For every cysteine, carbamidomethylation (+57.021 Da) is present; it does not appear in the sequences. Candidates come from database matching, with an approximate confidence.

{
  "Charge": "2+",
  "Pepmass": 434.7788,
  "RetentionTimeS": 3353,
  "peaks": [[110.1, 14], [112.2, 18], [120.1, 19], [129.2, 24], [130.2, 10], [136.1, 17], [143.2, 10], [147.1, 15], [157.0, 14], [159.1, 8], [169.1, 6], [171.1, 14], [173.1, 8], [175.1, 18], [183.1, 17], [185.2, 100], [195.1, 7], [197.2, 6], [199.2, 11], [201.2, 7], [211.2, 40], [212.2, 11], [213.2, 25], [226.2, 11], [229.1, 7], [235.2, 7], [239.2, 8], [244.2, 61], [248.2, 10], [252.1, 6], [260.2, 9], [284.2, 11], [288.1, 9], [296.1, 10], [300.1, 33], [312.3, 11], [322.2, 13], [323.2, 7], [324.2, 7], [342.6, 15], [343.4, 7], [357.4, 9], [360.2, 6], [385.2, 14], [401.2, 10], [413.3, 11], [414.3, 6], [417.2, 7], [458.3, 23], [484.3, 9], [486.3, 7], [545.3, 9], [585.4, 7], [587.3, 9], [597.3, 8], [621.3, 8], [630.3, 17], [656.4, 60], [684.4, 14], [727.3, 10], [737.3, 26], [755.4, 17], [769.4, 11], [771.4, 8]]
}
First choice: VIAVELPK, 0.99
Modifications: none
Elemental formula: C41H73N9O11
Matched intensity: 38%
Bonds covered: 7 of 7
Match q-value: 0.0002
Measured neutral mass: 867.543 Da
Order not fixed by the main ion series: none
Peak labels: y1 (147.1), y2 (244.2), y3 (357.4), y4 (486.3), y5 (585.4), y6 (656.4), y7 (769.4), b2 (213.2), b3 (284.2), y1-H2O (129.2), y2-H2O (226.2), b2-H2O (195.1), a2 (185.2), a5 (484.3), a6 (597.3)

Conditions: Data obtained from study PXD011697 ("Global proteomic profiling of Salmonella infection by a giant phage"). Species of origin: Salmonella phage SPN3US. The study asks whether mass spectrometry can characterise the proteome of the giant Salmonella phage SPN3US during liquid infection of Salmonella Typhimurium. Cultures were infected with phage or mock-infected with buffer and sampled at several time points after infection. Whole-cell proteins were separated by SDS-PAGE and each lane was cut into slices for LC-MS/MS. Digestion: trypsin. Data acquired on Orbitrap Fusion Lumos. Fragment m/z values are accurate only to about 0.5.